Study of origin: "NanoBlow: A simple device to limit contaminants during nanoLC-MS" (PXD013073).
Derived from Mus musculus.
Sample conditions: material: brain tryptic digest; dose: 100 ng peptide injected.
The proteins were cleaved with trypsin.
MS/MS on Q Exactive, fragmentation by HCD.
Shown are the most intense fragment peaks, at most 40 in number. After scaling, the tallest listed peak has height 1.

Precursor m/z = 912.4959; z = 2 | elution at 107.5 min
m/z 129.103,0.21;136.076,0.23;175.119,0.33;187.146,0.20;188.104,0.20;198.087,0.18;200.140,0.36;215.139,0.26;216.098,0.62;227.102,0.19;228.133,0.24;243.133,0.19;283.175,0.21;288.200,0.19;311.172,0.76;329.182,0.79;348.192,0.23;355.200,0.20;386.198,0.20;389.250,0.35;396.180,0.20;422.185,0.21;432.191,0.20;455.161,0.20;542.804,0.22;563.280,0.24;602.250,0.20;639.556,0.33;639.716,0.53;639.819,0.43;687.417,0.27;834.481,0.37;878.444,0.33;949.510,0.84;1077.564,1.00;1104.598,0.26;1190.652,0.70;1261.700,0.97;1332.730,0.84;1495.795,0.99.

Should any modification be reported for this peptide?
No modification to report.

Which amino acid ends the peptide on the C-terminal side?
Arginine (R)

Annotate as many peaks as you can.
imm. Y 136.08, y(1) 175.12, internal TI-CO 187.15, a(2) 188.10, b(2)-H2O 198.09, internal QV-CO 200.14, internal TI 215.14, b(2) 216.10, internal QV 228.13, y(2) 288.20, b(3)-H2O 311.17, b(3) 329.18, internal IYA 348.19, y(3) 389.25, b(5) 563.28, y(6) 687.42, y(7) 834.48, y(8) 949.51, y(9) 1077.56, y(10) 1190.65, y(11) 1261.70, y(12) 1332.73, y(13) 1495.80

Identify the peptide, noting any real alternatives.
NTIYAALQDFAQVTLR
Match confidence: very strong
Alternatives: none in contention